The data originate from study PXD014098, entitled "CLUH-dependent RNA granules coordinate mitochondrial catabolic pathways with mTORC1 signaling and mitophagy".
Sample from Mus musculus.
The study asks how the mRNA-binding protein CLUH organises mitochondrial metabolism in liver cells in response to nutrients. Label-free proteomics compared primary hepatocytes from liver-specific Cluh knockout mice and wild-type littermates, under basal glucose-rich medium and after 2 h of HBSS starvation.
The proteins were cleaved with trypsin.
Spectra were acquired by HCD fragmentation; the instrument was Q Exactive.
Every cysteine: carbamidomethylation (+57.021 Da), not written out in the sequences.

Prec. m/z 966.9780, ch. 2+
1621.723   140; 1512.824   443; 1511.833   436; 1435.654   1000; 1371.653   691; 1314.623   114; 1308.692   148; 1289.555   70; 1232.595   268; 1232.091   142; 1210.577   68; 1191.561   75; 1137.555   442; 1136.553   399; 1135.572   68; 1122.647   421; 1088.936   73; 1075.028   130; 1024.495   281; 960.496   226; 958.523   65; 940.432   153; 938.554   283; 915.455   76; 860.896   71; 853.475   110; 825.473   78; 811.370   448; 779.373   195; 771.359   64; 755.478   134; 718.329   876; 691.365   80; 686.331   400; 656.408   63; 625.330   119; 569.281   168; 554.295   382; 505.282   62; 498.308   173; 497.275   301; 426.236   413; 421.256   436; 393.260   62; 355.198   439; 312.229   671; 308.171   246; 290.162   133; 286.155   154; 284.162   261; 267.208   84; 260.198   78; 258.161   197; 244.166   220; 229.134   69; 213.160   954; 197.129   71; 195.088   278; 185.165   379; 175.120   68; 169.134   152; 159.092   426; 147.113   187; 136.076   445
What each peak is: 147.113 y1 +K, 260.198 y2 +I, 505.282 y4 +MN, 691.365 y5 +W, 915.455 y7 +SH, 1191.561 y9 +EF, 1435.654 y11 +PM(+15.99), 718.329 y11^2, 1621.723 y12 +W, 811.370 y12^2, 860.896 y13^2 +V, 213.160 b2 +VL, 312.229 b3 +V, 498.308 b4 +W, 1371.653 y11-CH4SO, 686.331 y11-CH4SO^2, 779.373 y12-CH4SO^2, 771.359 b12-H2O^2, 185.165 a2, 159.092 immonium W
Proposed sequence: VLVWPM(+15.99)EFSHWMNIK
How sure: near certain
Mods: oxidation on M6 | Elemental formula: C92H133N21O21S2 | Precursor mass error: -0.6 ppm | Order not fixed by the main ion series: V1-L2, P5-M6, E7-F8, S9-H10, M12-N13